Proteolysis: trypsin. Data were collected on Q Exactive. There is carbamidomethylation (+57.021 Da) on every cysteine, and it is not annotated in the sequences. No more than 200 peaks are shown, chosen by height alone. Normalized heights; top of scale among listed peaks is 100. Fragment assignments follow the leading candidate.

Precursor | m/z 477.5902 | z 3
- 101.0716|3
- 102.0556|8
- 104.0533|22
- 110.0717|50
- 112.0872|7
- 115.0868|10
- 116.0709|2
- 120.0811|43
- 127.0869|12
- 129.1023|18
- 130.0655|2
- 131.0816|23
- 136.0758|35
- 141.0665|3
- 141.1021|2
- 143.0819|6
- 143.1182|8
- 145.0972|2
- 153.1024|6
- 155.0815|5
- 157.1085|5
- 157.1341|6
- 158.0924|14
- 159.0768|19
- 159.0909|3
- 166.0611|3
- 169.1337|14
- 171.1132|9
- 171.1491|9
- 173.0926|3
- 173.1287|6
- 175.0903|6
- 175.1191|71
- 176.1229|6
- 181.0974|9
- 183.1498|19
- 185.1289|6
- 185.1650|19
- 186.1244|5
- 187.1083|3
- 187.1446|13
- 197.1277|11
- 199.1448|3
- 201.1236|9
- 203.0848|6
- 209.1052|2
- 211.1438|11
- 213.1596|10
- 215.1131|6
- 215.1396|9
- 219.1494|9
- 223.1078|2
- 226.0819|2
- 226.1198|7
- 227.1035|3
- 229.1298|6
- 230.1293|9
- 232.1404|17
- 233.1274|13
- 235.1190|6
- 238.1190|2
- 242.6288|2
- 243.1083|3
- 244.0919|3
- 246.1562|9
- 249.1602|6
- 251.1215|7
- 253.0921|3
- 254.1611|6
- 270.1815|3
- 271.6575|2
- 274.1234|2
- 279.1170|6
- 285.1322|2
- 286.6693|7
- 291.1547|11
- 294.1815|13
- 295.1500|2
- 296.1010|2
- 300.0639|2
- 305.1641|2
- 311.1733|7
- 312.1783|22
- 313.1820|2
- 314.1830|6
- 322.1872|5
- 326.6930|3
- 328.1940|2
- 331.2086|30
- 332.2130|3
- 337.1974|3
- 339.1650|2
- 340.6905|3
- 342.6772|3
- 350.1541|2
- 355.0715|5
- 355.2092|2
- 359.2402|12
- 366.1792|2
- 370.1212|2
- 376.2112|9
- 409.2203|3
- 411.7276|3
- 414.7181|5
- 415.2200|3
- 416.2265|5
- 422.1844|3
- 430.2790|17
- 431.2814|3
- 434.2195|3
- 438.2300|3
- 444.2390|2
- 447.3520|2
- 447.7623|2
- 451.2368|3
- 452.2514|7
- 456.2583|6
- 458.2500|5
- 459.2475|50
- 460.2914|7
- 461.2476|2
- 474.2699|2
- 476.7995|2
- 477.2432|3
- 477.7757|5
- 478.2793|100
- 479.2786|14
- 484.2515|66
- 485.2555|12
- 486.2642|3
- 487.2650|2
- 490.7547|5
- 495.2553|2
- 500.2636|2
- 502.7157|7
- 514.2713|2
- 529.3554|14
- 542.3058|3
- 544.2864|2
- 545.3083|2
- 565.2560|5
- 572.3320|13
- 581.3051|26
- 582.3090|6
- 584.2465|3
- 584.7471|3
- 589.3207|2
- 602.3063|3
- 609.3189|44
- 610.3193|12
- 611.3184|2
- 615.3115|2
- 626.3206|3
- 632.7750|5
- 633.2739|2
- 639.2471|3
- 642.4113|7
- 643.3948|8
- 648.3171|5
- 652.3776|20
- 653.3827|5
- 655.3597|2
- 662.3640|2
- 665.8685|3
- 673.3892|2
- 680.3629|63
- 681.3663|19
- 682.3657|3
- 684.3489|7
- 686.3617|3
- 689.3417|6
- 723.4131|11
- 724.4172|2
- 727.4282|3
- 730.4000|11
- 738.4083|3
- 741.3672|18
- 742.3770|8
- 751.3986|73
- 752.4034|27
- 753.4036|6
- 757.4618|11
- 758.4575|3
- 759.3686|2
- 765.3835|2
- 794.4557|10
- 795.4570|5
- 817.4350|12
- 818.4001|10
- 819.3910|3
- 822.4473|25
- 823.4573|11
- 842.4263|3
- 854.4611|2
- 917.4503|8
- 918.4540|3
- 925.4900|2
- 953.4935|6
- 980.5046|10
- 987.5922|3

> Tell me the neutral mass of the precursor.
1429.749 Da [(m/z − 1.00728) × 3].

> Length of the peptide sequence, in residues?
Length: 13 residues.

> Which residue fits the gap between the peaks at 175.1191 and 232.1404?
Delta = 57.0213; match: glycine (G) (residue mass 57.0215).

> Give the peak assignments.
175.1191 y1, 484.2515 b4, 609.3189 y5, 120.0811 imm. F, 331.2086 y3, 581.3051 b5, 822.4473 b8, 104.0533 imm. M, 232.1404 y2, 158.0924 y1-NH3, 485.2555 b4 iso1, 610.3193 y5 iso1, 823.4573 b8 iso1, 291.1547 b5++, 794.4557 a8, 376.2112 b7++, 102.0556 imm. E, 112.0872 imm. R-NH3, 953.4935 b9, 314.1830 y3-NH3, 582.3090 b5 iso1, 456.2583 a4, 254.1611 b2, 215.1131 y2-NH3, 176.1229 y1 iso1, 795.4570 a8 iso1, 157.1085 y1-H2O, 411.7276 b8++, 332.2130 y3 iso1, 337.1974 b3-H2O, 340.6905 b6++, 355.2092 b3, 925.4900 a9, 274.1234 int AAM, 242.6288 b4++, 350.1541 int AMF, 611.3184 y5 iso2, 461.2476 y4-NH3, 662.3640 b6-H2O, 305.1641 y5++

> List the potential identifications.
RPTEPVAAMFVGR - firm, 99%
Probable co-eluting peptide: VLGPEPWR [z=2] - 213.1596 b2, 270.1815 b3, 458.2500 y3, 684.3489 y5, 741.3672 y6